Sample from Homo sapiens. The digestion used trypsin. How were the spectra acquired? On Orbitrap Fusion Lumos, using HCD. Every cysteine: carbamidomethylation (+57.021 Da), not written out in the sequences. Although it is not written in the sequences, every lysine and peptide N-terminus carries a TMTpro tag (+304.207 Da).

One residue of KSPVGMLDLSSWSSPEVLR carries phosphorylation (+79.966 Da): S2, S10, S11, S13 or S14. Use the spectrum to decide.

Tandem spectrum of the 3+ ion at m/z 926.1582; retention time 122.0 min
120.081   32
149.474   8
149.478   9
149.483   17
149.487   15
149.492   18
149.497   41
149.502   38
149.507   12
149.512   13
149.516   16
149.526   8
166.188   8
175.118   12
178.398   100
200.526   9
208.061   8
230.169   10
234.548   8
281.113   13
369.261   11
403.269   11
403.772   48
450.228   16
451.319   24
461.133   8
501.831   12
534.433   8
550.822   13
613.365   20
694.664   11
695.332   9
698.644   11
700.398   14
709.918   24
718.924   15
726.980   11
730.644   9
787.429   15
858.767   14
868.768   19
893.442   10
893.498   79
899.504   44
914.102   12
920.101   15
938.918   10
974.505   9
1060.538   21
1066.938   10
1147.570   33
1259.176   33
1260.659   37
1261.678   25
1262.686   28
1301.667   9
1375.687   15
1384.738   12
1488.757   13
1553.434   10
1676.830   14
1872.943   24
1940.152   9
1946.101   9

The modification sits at S2, so the peptide is KS(+79.97)PVGMLDLSSWSSPEVLR. With the modification on S2 there is a fit to y10 at 1147.570, y11 at 1260.659 and y17 at 1872.943; with it on S10 there is not. Ion evidence (y10 at 1147.570, y11 at 1260.659 and y17 at 1872.943) fits S2, not S11. It is S2, and not S13, that fits y10 at 1147.570, y11 at 1260.659 and y17 at 1872.943.

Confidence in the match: 99%
Peak identities:
175.118 → y1
369.261 → b1²⁺
403.772 → b2-H3PO4²⁺
501.831 → b4-H3PO4²⁺
550.822 → b4²⁺
613.365 → y5
700.398 → y6
709.918 → b8-H3PO4²⁺
787.429 → y7
893.498 → p-H3PO4³⁺
1060.538 → y9
1147.570 → y10
1260.659 → y11
1301.667 → b18²⁺
1375.687 → y12
1384.738 → b7-NH3
1488.757 → y13
1676.830 → y15
1872.943 → y17